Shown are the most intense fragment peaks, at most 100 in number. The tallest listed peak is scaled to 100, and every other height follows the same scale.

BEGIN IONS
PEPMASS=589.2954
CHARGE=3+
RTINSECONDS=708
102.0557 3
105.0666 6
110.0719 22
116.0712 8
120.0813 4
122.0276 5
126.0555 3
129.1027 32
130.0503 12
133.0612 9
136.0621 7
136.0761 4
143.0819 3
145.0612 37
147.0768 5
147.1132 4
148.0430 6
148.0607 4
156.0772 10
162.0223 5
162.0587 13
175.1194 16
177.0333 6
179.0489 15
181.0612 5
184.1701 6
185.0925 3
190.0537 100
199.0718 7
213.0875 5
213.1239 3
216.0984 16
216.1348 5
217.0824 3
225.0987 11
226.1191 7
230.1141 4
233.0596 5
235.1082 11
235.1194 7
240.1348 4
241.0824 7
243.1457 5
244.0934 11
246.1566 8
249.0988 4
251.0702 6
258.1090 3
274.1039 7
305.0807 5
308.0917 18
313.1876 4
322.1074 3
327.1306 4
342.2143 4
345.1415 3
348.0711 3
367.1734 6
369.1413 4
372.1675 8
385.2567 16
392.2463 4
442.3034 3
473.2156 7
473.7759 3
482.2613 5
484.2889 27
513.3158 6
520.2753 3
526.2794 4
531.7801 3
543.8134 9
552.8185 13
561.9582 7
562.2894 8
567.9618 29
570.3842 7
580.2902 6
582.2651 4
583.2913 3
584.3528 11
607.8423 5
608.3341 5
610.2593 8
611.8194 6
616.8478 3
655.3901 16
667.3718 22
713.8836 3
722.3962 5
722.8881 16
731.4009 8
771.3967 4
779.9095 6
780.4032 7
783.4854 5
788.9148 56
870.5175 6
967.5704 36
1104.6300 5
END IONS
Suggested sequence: [+42.0106]-M[+15.9949]DQTQHPSKAAQPLR
Confidence in the match: very high
Modifications: acetylation on the N-terminus and oxidation on M1
Chemical formula: C73H120N24O25S
Share of listed intensity explained: 59%
Cleavages seen: 13 of 14
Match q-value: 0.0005
Protein match: Solute carrier organic anion transporter family member 1B2 (Slco1b2, Q9JJL3)
Location: 1-15
Protein's organism: Mus musculus
Neutral mass: 1764.864 Da
Matched peaks: b1 190.0537; y14²⁺ 788.9148; y9 967.5704; parent-CH4SO³⁺ 567.9618; y9²⁺ 484.2889; y12²⁺ 667.3718; imm. H 110.0719; y6 655.3901; DQ-CO internal 216.0984; y13-NH3²⁺ 722.8881; y3 385.2567; y1 175.1194; a1 162.0587; y10²⁺ 552.8185; DQ internal 244.0934; y5 584.3528; y10-H2O²⁺ 543.8134; y13²⁺ 731.4009; HP internal 235.1194; b2-CH4SO 241.0824; y14-NH3²⁺ 780.4032; QP internal 226.1191; y4 513.3158; y14-H2O²⁺ 779.9095; TQH internal 367.1734; y8 870.5175; y13-H2O²⁺ 722.3962; y11-NH3²⁺ 608.3341; b2 305.0807; y10 1104.6300; y11-H2O²⁺ 607.8423; y7 783.4854; SK internal 216.1348; DQT-H2O internal 327.1306; y14³⁺ 526.2794; PSK internal 313.1876; b3-CH4SO 369.1413; y7²⁺ 392.2463; QT internal 230.1141; DQT internal 345.1415; parent-H2O³⁺ 583.2913; y11²⁺ 616.8478; AA internal 143.0819; PS internal 185.0925

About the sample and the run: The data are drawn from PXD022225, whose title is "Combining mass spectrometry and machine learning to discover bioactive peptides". Sample origin: Mus musculus. Experimental condition: material: liver; strain: C57BL/KS; genotype: Lepr db/+; health: lean control; time: age 15 weeks. Protease treatment was omitted before the peptides were measured. Fragment ions were generated by HCD.